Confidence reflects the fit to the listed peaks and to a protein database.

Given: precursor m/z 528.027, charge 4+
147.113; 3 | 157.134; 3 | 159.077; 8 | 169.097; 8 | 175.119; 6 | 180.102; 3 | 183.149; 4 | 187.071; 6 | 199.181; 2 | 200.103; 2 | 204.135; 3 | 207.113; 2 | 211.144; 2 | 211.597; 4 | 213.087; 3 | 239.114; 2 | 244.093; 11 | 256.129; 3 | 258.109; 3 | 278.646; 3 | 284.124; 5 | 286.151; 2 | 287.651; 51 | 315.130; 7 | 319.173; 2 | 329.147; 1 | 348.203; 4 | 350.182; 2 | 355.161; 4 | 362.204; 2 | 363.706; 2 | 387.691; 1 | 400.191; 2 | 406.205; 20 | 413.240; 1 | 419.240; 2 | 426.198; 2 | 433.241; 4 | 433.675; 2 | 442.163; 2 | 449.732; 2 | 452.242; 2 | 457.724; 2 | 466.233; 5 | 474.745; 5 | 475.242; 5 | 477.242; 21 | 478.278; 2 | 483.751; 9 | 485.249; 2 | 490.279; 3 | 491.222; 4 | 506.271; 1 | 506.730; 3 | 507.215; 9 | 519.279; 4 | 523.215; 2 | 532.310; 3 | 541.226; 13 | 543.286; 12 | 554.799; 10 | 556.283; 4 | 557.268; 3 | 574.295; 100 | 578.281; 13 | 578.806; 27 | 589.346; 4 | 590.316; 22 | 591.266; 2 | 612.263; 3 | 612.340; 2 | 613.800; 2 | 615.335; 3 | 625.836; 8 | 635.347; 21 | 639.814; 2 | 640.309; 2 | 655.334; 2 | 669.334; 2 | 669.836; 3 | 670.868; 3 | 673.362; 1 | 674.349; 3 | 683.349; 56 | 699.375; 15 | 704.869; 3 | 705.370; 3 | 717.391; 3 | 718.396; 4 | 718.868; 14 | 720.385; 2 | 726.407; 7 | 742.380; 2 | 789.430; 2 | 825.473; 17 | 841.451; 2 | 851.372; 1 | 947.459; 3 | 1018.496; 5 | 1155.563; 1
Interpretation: PLHAAVHVPDAAADAVPASSGR (99%)
PTMs: none; Molecular formula: C91H145N29O29; Calculated monoisotopic mass: 2108.0763 Da; Intensity explained: 63%; Bonds covered: 18 of 21; Taxon: Cupriavidus necator; Measured neutral mass: 2108.079 Da; Residues whose order the peaks leave open: P1-L2, P9-D10, S20-G21
Ion assignments: 175.119 = y1, 319.173 = y3, 406.205 = y4, 477.242 = y5, 574.295 = y6, 287.651 = y6++, 673.362 = y7, 211.144 = b2, 348.203 = b3, 419.240 = b4, 490.279 = b5, 589.346 = b6, 726.407 = b7, 363.706 = b7++, 825.473 = b8, 413.240 = b8++, 519.279 = b10++, 554.799 = b11++, 590.316 = b12++, 625.836 = b13++, 683.349 = b14++, 718.868 = b15++, 556.283 = y6-H2O, 557.268 = y6-NH3, 278.646 = y6-H2O++, 674.349 = b14-H2O++, 183.149 = a2, 159.077 = internal AS, 169.097 = internal PA, 187.071 = internal DA, 213.087 = internal PD, 256.129 = internal PAS, 258.109 = internal DAA, 284.124 = internal PDA, 329.147 = internal DAAA, 355.161 = internal PDAA, 426.198 = internal PDAAA, 541.226 = internal PDAAAD

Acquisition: The analysed material came from Cupriavidus necator H16. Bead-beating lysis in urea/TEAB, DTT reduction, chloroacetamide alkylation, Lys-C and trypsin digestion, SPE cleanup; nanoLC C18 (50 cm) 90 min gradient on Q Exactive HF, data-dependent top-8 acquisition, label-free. Sample details: strain: H16 (DSM 428); genome: GCA_000009285.2; material: whole cells; setting: chemostat steady state; medium: minimal medium, ammonium limitation (fructose carbon source); dilution rate: 0.25 per hour. Peptides were generated by digestion with trypsin. Measured on Q Exactive HF (HCD).